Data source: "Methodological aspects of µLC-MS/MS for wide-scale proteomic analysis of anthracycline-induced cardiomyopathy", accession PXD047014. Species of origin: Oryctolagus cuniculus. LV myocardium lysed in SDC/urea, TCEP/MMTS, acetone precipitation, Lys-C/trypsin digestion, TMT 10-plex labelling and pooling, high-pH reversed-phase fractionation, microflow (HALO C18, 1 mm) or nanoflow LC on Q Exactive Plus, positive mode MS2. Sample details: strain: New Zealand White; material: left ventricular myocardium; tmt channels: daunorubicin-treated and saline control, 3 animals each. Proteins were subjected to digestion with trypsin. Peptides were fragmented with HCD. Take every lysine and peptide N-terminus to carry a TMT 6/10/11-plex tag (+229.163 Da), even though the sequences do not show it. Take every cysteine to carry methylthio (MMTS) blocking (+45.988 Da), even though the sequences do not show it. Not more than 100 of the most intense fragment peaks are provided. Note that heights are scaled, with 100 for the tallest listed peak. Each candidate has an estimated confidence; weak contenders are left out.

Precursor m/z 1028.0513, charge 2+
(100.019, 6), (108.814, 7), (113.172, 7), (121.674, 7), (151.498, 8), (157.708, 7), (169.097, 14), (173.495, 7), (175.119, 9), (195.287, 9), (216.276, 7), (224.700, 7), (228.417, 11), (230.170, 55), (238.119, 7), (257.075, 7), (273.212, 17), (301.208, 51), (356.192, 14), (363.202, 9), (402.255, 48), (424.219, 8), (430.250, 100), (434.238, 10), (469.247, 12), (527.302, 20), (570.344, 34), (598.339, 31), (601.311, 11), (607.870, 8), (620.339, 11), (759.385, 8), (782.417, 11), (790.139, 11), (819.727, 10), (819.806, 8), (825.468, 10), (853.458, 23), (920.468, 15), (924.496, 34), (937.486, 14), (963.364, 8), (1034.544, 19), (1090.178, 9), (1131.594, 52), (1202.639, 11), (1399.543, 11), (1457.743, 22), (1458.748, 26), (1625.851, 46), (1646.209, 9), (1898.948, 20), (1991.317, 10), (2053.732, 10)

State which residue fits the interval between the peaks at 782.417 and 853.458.
For a gap of 71.041, the match is alanine (A), with residue mass 71.037.

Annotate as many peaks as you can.
y1 (175.119) | y5 (601.311) | y9 (937.486) | y9(2+) (469.247) | y10 (1034.544) | y11 (1131.594) | y12 (1202.639) | y15 (1457.743) | y17 (1625.851) | b1 (301.208) | b2 (430.250) | b3 (527.302) | b4 (598.339) | b6 (782.417) | b7 (853.458) | b8 (924.496) | y3-NH3 (356.192) | y9-NH3 (920.468) | a1 (273.212) | a2 (402.255) | a4 (570.344) | a7 (825.468) | internal PA (169.097) | internal APPP (363.202) | internal PAPSA (424.219) | internal PPPAA (434.238) | cleaved tag (230.170) | y15 iso1 (1458.748)

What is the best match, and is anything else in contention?
AEPAPSAAPPPPAAPMPTR
Estimated confidence: confident, 99%

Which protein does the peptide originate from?
Dihydrolipoyllysine-residue succinyltransferase component of 2-oxoglutarate dehydrogenase complex, mitochondrial (DLST, G1T9T5), residues 242 to 260.